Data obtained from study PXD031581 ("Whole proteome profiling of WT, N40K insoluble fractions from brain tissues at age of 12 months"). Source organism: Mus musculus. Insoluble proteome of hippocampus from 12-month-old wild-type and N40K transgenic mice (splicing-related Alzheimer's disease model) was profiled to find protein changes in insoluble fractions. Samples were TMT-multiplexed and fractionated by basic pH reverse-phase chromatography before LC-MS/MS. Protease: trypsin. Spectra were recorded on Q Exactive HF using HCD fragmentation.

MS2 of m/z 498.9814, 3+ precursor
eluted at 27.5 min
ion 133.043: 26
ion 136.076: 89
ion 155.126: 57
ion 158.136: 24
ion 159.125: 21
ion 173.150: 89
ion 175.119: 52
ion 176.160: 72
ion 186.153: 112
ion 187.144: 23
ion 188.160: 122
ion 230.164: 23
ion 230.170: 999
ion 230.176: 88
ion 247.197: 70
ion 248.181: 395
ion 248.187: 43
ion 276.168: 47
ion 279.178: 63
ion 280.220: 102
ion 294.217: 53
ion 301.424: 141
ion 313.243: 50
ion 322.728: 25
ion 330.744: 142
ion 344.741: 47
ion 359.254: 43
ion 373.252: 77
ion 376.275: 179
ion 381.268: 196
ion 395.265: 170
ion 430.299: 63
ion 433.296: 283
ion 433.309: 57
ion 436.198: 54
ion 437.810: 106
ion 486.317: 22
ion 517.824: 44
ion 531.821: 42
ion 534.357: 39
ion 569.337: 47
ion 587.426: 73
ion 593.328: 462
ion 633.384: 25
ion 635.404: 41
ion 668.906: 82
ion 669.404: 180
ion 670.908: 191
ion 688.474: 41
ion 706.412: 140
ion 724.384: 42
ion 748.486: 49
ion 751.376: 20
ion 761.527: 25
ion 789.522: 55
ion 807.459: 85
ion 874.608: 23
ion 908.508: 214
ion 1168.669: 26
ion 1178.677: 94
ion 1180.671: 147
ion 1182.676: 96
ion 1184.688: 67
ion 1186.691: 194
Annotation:
376.275: y1
433.296: y2
593.328: y3
706.412: y4
807.459: y5
908.508: y6
587.426: b1
294.217: b1(2+)
688.474: b2
344.741: b2(2+)
789.522: b3
395.265: b3(2+)
531.821: b5(2+)
761.527: a3
133.043: Imm-C(cam)
230.170: intact tag
Leading candidate: [TMT6plex]-K[TMT6plex]TTIC[Carbamidomethyl]GK[TMT6plex] (confidence 0.99)
PTMs: a TMT 6/10/11-plex tag on the N-terminus, a TMT 6/10/11-plex tag on K1, carbamidomethylation on C5 and a TMT 6/10/11-plex tag on K7 | Calculated mass: 1493.9208 Da | Precursor mass error: +1.0 ppm | Explained intensity: 43% | Bond coverage: 6 of 6 | From protein: Myelin proteolipid protein (Plp1, P60202) | Position in protein: 105-111 | Species: Mus musculus | Observed mass: 1493.922 Da | Termini: one end was not made by the enzyme | Order not shown by the fragments: none